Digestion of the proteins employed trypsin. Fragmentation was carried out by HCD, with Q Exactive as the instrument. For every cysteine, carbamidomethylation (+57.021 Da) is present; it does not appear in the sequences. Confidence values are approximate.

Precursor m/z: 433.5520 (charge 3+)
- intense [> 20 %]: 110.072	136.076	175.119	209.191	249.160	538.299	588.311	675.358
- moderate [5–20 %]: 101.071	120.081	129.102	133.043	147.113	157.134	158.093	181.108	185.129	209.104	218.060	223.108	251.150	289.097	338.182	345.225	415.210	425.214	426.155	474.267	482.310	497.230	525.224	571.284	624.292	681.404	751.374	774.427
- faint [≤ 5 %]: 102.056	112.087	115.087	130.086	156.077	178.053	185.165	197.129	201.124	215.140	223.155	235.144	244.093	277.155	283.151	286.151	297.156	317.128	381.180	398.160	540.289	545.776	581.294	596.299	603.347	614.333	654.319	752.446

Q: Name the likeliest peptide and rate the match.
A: HAGCVVHLSYR 0.99

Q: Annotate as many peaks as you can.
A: 110.072 = imm(H), 112.087 = imm(R-NH3), 133.043 = imm(C(cam)), 136.076 = imm(Y), 158.093 = y1-NH3, 175.119 = y1, 181.108 = a2, 201.124 = int. LS, 209.104 = b2, 218.060 = int. GC, 223.155 = int. HL-CO, 251.150 = int. HL, 289.097 = int. AGC, 317.128 = int. GCV, 338.182 = y2, 381.180 = b7^2, 398.160 = a4, 425.214 = y3, 426.155 = b4, 497.230 = a5, 525.224 = b5, 538.299 = y4, 545.776 = y9^2, 581.294 = y10^2, 596.299 = a6, 624.292 = b6, 675.358 = y5, 774.427 = y6